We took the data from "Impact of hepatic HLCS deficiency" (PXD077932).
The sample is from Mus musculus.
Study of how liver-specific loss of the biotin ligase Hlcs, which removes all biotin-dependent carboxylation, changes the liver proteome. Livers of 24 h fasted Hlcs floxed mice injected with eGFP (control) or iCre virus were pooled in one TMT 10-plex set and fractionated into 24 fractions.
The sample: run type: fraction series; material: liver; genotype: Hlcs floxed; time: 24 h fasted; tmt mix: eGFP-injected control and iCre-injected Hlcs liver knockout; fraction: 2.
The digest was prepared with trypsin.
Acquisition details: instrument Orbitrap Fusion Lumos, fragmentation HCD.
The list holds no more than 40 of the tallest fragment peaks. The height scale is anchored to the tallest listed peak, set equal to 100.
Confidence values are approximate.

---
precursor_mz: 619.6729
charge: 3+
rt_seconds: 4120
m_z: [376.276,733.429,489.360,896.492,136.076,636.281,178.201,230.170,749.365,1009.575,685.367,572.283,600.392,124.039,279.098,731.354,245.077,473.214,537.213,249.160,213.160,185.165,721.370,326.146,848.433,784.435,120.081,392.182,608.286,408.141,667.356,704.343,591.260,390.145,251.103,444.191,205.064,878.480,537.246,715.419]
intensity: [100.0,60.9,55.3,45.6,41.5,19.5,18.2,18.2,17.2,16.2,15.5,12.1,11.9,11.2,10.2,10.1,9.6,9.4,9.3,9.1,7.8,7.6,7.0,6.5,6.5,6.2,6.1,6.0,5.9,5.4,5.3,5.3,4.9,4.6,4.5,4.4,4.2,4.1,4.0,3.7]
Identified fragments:
y(1): 376.276
y(4): 733.429
y(2): 489.360
y(5): 896.492
immonium Y: 136.076
b(7): 636.281
tag ion: 230.170
b(8): 749.365
y(6): 1009.575
b(8)-CH4SO: 685.367
b(7)-CH4SO: 572.283
y(3)-H2O: 600.392
internal YD: 279.098
b(8)-H2O: 731.354
internal DE: 245.077
b(6)-CH4SO: 473.214
b(6): 537.213
internal VL: 213.160
internal VL-CO: 185.165
a(8): 721.370
b(5)-CH4SO: 326.146
b(9): 848.433
b(9)-CH4SO: 784.435
immonium F: 120.081
internal LYD: 392.182
a(7): 608.286
internal YDE: 408.141
b(5): 390.145
internal YD-CO: 251.103
b(2): 205.064
y(5)-H2O: 878.480
y(4)-H2O: 715.419
ID: GM[Oxidation]GGAFVLVLYDEIK[TMT6plex] 99%
Chemical formula: C83[13C]4H138N17[15N]O24S
Monoisotopic mass: 1855.9957 Da
Mass error: +0.6 ppm
Intensity explained: 90%
Measured neutral mass: 1855.997 Da
Order not fixed by the main ion series: G1-M2, G3-A5, D12-E13